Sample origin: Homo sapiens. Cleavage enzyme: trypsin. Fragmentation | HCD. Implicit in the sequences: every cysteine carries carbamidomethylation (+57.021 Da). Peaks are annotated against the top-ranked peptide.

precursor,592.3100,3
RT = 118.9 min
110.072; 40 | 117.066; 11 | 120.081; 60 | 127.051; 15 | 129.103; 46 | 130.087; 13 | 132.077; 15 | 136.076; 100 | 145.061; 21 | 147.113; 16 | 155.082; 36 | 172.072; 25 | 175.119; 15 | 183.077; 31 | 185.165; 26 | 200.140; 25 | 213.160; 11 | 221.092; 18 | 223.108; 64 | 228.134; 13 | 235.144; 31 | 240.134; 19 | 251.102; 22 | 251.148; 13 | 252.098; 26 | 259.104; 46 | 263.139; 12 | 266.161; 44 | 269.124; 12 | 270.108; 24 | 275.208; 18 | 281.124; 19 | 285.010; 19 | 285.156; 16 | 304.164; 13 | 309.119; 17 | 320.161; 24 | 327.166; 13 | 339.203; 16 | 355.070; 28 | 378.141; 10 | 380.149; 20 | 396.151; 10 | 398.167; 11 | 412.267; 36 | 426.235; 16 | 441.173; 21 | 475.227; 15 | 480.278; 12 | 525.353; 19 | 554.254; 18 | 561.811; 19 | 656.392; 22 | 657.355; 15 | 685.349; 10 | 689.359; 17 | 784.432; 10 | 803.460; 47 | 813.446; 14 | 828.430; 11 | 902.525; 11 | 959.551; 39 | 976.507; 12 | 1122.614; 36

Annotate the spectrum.
y_1 +K at 147.113, y_2 +K at 275.208, y_3 +H at 412.267, y_4 +L at 525.353, y_5 +M at 656.392, y_6 +F at 803.460, y_7 +V at 902.525, y_8 +G at 959.551, y_8++ at 480.278, y_9 +Y at 1122.614, y_9++ at 561.811, b_2 +[Gln->pyro-Glu]-QA at 183.077, b_3 +S at 270.108, b_5 +GN at 441.173, b_6 +I at 554.254, y_1-H2O at 129.103, y_1-NH3 at 130.087, b_3-H2O at 252.098, b_4-H2O at 309.119, a_2 at 155.082, int SG-CO at 117.066, int SG-H2O at 127.051, int SG at 145.061, int GN at 172.072, int IV-CO at 185.165, int NI-CO at 200.140, int IV at 213.160, int YG at 221.092, int NI at 228.134, int VY-CO at 235.144, int SGN at 259.104, int VY at 263.139, int HK at 266.161, int GNI at 285.156, int GVF at 304.164, int VYG at 320.161, imm H at 110.072, imm F at 120.081, imm Y at 136.076

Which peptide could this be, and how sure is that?
[Gln->pyro-Glu]-QASGNIVYGVFMLHKK (90%)

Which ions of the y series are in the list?
y1, y2, y3, y4, y5, y6, y7, y8 and y9.